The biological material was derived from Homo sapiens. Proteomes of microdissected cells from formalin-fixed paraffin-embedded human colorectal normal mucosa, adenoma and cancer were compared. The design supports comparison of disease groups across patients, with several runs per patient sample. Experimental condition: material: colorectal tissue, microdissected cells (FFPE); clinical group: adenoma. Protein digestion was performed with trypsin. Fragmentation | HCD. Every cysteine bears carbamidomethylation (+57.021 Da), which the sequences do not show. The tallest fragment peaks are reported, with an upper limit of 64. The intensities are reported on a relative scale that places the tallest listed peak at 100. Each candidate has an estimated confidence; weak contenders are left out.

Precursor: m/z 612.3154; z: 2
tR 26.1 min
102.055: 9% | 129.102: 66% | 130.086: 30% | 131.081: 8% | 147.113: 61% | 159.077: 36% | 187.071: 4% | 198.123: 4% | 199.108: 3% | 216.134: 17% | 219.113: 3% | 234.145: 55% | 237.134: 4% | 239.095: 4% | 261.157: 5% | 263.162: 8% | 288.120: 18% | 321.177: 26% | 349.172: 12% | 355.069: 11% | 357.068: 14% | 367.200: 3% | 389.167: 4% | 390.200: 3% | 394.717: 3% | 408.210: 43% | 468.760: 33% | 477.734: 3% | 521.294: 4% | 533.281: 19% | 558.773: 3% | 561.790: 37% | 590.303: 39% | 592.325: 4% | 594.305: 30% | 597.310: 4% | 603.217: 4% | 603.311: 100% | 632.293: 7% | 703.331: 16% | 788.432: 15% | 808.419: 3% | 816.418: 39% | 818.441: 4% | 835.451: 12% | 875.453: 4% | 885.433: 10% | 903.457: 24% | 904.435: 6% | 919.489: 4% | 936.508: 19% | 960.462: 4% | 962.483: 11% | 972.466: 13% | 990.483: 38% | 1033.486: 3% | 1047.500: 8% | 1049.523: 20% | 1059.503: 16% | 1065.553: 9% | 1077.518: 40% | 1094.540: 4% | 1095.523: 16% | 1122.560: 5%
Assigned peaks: {"147.113": "y1", "234.145": "y2", "321.177": "y3", "408.210": "y4", "521.294": "y5", "592.325": "y6", "936.508": "y9", "468.760": "y9^2", "1065.553": "y10", "533.281": "y10^2", "561.790": "y11^2", "159.077": "b2", "288.120": "b3", "389.167": "b4", "632.293": "b6", "703.331": "b7", "816.418": "b8", "903.457": "b9", "990.483": "b10", "1077.518": "b11", "129.102": "y1-18", "130.086": "y1-17", "216.134": "y2-18", "390.200": "y4-18", "818.441": "y8-17", "919.489": "y9-17", "885.433": "b9-18", "972.466": "b10-18", "1059.503": "b11-18", "131.081": "a2", "875.453": "a9", "962.483": "a10", "1049.523": "a11", "603.311": "p-18^2", "187.071": "internal GE", "102.055": "immonium E"}
Proposed sequence: TGETSRALSSSK [secure, 99%]
Mods: none; Chemical formula: C48H86N16O21; Calculated monoisotopic mass: 1222.6153 Da; Precursor error: +0.7 ppm; Explained intensity: 79%; Species: Homo sapiens